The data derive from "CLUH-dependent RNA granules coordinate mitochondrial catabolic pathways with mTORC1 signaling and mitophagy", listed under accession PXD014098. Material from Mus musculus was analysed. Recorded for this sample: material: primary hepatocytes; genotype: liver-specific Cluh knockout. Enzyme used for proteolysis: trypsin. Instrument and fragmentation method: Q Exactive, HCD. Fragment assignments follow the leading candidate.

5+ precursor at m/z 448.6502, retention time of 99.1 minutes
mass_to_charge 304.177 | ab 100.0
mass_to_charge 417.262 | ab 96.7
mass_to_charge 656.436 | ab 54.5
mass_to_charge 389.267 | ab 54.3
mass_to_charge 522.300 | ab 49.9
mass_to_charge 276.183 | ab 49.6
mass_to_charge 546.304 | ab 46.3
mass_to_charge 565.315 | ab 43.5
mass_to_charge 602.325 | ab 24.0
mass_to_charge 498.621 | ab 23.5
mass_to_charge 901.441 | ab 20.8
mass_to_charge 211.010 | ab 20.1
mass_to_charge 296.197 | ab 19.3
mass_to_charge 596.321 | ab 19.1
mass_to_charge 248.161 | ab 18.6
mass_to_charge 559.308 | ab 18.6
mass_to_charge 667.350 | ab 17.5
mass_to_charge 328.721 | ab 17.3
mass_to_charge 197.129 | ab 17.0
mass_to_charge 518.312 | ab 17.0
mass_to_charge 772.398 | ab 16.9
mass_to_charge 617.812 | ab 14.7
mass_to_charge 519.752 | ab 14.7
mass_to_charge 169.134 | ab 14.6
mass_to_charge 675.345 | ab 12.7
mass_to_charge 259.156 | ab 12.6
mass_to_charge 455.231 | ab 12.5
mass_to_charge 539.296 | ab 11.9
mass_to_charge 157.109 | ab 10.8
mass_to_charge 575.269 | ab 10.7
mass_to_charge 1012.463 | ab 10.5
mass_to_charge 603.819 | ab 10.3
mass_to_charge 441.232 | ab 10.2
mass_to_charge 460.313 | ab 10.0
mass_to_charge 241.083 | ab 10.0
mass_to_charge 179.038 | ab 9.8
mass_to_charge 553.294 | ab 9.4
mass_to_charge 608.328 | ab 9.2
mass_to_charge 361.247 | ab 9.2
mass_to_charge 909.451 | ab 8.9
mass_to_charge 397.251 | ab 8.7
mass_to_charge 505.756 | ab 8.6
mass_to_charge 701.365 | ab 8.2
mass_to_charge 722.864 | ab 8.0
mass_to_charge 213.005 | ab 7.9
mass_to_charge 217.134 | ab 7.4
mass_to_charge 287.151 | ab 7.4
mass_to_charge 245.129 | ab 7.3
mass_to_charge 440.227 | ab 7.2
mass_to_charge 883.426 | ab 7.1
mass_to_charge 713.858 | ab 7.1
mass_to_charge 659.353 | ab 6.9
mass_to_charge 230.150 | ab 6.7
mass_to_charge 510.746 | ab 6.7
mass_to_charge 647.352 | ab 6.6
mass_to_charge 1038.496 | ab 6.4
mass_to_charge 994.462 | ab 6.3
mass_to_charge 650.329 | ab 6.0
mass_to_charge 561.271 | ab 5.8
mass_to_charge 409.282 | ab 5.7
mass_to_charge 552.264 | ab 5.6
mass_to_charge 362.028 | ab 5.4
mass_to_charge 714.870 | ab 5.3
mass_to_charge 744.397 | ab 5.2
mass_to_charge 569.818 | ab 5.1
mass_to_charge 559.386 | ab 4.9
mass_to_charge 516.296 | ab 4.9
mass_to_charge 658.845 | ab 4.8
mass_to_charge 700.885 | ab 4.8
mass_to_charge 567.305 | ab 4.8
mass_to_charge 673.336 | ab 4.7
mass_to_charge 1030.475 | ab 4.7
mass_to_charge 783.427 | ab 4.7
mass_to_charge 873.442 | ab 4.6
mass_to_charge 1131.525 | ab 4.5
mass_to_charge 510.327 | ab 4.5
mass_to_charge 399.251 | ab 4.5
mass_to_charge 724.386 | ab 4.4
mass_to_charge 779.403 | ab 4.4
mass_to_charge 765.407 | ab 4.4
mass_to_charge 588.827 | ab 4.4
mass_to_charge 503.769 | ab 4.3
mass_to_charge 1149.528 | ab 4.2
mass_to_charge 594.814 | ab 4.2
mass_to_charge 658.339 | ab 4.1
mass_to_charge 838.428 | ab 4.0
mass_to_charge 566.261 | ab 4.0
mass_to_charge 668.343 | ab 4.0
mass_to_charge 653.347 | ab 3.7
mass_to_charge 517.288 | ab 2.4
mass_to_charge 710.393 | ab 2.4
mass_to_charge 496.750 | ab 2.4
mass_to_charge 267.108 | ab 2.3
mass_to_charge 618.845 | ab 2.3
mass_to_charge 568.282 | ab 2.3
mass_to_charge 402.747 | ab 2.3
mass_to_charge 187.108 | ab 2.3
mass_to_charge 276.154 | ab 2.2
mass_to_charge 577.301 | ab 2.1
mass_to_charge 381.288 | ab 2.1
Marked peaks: int(PV-CO) at 169.134 | int(VS) at 187.108 | int(PV) at 197.129 | y2-H2O at 230.150 | y2 at 248.161 | int(EH) at 267.108 | a2 at 276.183 | b2-NH3 at 287.151 | int(PVV) at 296.197 | b2 at 304.177 | y6^2+ at 328.721 | y3 at 361.247 | a3 at 389.267 | y7^2+ at 397.251 | b3-H2O at 399.251 | int(PVVL) at 409.282 | b3 at 417.262 | y4 at 460.313 | y13^3+ at 498.621 | int(PVVLT) at 510.327 | y9-NH3^2+ at 517.288 | a4 at 518.312 | y14^3+ at 522.300 | b4 at 546.304 | y5 at 559.386 | y15^3+ at 565.315 | y16^3+ at 608.328 | a5 at 647.352 | y6 at 656.436 | b11^2+ at 659.353 | b5 at 675.345 | b12-H2O^2+ at 714.870
Peptide matches:
1. RFLEEATRVSQEHPVVLTK	0.99
PTMs: none | Formula: C99H163N29O30 | Precursor error: +1.1 ppm | Share of listed intensity explained: 58% | Cleavages seen: 12 of 18 | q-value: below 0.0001 | Species: Mus musculus